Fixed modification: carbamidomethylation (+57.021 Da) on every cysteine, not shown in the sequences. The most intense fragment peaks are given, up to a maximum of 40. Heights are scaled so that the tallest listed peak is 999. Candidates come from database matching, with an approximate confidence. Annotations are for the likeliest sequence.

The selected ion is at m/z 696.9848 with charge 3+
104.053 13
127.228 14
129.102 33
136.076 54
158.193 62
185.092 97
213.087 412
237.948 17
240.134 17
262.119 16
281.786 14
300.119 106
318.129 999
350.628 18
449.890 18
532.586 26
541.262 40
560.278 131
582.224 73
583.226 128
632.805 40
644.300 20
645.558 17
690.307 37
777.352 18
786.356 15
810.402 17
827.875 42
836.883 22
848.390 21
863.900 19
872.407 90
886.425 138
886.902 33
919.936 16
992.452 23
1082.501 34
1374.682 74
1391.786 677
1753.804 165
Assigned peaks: 104.053 immonium M | 185.092 int. PD-CO | 213.087 int. PD | 240.134 b2-H2O | 300.119 y3-H2O | 318.129 y3 | 541.262 b5-H2O | 690.307 b6 | 777.352 b7 | 786.356 b15^2 | 827.875 b16-H2O^2 | 836.883 b16^2 | 848.390 b8 | 886.425 b17^2 | 992.452 b19^2 | 1753.804 b17-H2O
Interpretation: EKDSVMSANGKPDPDTVPDS (90%)
Elemental formula: C85H137N23O36S; Monoisotopic mass: 2087.9317 Da; Precursor mass error: +0.4 ppm; Cleavages seen: 7 of 19; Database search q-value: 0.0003; Taxon: Homo sapiens; Measured neutral mass: 2087.933 Da

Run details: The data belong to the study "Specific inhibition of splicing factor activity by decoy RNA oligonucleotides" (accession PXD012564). The sample analysed here came from Homo sapiens. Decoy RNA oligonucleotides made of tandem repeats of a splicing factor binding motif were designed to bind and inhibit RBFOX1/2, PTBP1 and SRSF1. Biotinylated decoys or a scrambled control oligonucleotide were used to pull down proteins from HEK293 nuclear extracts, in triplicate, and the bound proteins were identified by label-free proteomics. Recorded for this sample: strain: HEK293; material: nuclear extract; extract: biotinylated RNA oligonucleotide pull-down. Proteins were cut into peptides with trypsin. For these measurements the instrument was Q Exactive. Fragment peaks have been charge-reduced to 1+ wherever their charge could be determined.